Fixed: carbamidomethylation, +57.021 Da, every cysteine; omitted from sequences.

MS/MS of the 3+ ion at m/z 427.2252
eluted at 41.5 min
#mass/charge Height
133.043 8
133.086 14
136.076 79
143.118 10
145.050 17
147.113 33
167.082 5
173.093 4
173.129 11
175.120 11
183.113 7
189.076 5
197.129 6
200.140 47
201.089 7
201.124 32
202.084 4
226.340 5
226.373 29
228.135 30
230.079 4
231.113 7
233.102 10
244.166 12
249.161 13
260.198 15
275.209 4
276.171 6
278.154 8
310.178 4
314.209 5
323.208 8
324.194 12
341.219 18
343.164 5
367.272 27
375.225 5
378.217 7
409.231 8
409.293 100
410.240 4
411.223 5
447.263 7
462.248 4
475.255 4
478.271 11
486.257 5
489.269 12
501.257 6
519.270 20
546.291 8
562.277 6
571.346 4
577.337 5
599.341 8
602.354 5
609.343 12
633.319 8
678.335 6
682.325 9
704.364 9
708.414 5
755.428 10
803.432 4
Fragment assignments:
133.043 → C(cam) immonium
147.113 → y1+
260.198 → y2+
276.171 → b2+
375.225 → y3+
489.269 → y4+
602.354 → y5+
678.335 → b5+
What it could be:
1) FKIECLNDIK (very likely)
Modifications: only the fixed ones; Molecular formula: C57H94N14O17S; Calculated mass: 1278.6642 Da; Precursor mass error: -8.1 ppm; Explained intensity: 11%; Backbone bonds with an ion: 6 of 9; Protein: Phosphatidate phosphatase LPIN2 (LPIN2, Q92539); Precursor neutral mass: 1278.654 Da
Further peaks fit a co-eluting peptide: KLDELYGTWR/3 at m/z 427.56, with y1+ 175.120, y3+ 462.248, b4+ 486.257, y4+ 519.270, b5+ 599.341

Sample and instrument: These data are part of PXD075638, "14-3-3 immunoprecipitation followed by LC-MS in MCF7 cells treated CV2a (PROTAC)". The sample under study is from Homo sapiens. Recorded for this sample: strain: MCF7; material: cells; extract: pan-14-3-3 immunoprecipitation. Enzymatic digestion was performed using trypsin. Instrument = Orbitrap Exploris 480; fragmentation = HCD.